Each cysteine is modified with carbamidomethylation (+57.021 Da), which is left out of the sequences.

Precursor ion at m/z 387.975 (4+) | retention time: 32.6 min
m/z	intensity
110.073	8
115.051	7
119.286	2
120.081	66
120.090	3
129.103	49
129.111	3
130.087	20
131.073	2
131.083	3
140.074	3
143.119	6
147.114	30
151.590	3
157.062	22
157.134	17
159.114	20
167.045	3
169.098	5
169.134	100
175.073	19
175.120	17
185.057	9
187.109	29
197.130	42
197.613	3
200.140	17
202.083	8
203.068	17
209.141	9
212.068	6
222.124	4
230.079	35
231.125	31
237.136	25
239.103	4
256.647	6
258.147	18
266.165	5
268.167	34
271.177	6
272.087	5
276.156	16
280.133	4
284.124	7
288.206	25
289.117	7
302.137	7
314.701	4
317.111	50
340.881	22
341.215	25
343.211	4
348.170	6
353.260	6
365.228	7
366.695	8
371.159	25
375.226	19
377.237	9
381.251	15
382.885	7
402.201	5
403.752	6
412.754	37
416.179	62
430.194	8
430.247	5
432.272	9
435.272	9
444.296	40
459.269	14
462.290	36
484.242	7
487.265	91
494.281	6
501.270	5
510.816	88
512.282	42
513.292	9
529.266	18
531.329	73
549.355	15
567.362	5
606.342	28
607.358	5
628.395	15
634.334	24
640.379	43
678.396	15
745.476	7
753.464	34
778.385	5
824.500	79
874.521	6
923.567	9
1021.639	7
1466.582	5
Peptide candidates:
* VSDNLPVAIKHVEK (prob. 0.99)
Mods: none; Theoretical neutral mass: 1547.8671 Da; Matched intensity: 47%; Cleavages seen: 12 of 13; Source protein: Serine/threonine-protein kinase pim-1 (PIM1, P11309); Residues: 58-71; Taxon: Homo sapiens; Observed mass: 1547.871 Da; Residues the ladder does not order: V1-S2
Marked peaks: 110.073 -> immonium H, 129.103 -> y1-H2O, 130.087 -> y1-NH3, 147.114 -> y1, 159.114 -> a2, 169.098 -> b2-H2O, 187.109 -> b2, 256.647 -> y4^2+, 258.147 -> y2-H2O, 268.167 -> int PVA, 276.156 -> y2, 284.124 -> b3-H2O, 302.137 -> b3, 317.111 -> int SDN, 340.881 -> y9^3+, 341.215 -> y9^3+ iso1, 365.228 -> int KHV, 375.226 -> y3, 377.237 -> y6^2+, 381.251 -> int LPVA, 403.752 -> y7-H2O^2+, 412.754 -> y7^2+, 416.179 -> b4, 430.194 -> int SDNL, 462.290 -> y8^2+, 494.281 -> y4-H2O, 501.270 -> a5, 510.816 -> y9^2+, 512.282 -> y4, 529.266 -> b5, 567.362 -> y10^2+, 640.379 -> y5, 753.464 -> y6, 824.500 -> y7, 923.567 -> y8

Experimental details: The sample was taken from Homo sapiens. The peptides result from digestion with trypsin. The fragments were produced by HCD.